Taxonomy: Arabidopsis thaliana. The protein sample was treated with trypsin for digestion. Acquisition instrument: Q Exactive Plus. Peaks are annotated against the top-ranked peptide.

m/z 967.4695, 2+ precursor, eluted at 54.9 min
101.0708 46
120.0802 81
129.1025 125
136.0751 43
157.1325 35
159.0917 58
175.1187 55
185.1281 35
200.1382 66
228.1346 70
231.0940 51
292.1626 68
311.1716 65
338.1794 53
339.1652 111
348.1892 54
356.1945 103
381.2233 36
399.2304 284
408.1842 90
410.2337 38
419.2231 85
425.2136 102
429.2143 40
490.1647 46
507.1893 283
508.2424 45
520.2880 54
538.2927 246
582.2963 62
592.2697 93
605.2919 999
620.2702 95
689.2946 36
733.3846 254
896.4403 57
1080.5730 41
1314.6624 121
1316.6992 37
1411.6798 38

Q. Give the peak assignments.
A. 508.2424 is y5, 605.2919 is y6 +P, 733.3846 is y7 +K, 896.4403 is y8 +Y, 1080.5730 is y10 +IA, 1314.6624 is y12 +SF, 228.1346 is b2 +QV, 356.1945 is b3 +Q, 507.1893 is b4 +C(triox), 620.2702 is b5 +I, 338.1794 is b3-18, 339.1652 is b3-17, 490.1647 is b4-17, 689.2946 is b6-18, 101.0708 is a1, 200.1382 is a2, 157.1325 is IA-28 internal, 185.1281 is IA internal, 348.1892 is ISF internal, 429.2143 is PPSF internal, 120.0802 is immonium F, 136.0751 is immonium Y

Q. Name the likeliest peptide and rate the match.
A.
1. QVQC(triox)ISFIAYKPPSFTG - high, 90%

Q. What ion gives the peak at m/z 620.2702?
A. You are looking at b5 at m/z 620.2702, which corresponds to the first 5 residues (QVQCI), charge 1+.

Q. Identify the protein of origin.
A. Ribulose bisphosphate carboxylase small subunit 1A, chloroplastic (RBCS-1A, P10795), residues 164 to 180.

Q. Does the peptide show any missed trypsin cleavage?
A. No site was missed.

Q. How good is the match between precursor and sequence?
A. Calculated m/z: 967.4719; error: -2.4 ppm.